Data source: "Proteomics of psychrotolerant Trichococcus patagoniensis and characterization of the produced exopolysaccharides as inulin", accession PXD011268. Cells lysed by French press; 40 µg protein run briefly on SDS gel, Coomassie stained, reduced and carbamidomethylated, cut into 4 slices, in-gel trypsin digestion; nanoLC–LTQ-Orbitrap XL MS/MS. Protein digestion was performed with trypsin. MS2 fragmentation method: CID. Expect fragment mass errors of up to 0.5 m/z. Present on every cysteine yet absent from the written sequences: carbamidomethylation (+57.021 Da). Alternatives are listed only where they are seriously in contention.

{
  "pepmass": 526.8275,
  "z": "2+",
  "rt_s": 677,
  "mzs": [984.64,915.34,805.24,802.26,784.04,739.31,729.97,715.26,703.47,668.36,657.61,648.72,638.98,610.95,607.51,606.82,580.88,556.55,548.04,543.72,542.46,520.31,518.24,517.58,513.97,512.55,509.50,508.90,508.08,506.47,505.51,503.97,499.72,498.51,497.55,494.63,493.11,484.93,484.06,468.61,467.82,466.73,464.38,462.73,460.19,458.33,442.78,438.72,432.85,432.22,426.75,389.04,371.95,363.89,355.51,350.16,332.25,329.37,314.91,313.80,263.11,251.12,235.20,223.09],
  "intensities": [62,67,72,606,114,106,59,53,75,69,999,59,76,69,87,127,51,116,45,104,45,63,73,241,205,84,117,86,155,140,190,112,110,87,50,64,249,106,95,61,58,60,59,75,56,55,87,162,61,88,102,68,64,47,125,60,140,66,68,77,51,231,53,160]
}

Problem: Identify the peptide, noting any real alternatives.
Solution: HIVVKVETK
Confidence: probable, 95%

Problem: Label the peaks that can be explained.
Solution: 703.47 y6; 802.26 y7; 251.12 b2; 350.16 b3; 332.25 b3-H2O; 223.09 a2

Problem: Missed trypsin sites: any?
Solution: 1, after K5.

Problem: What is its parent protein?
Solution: Small ribosomal subunit protein bS6 (rpsF, A0A2T5IIK8), residues 89 to 97.

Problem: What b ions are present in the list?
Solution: b2 and b3.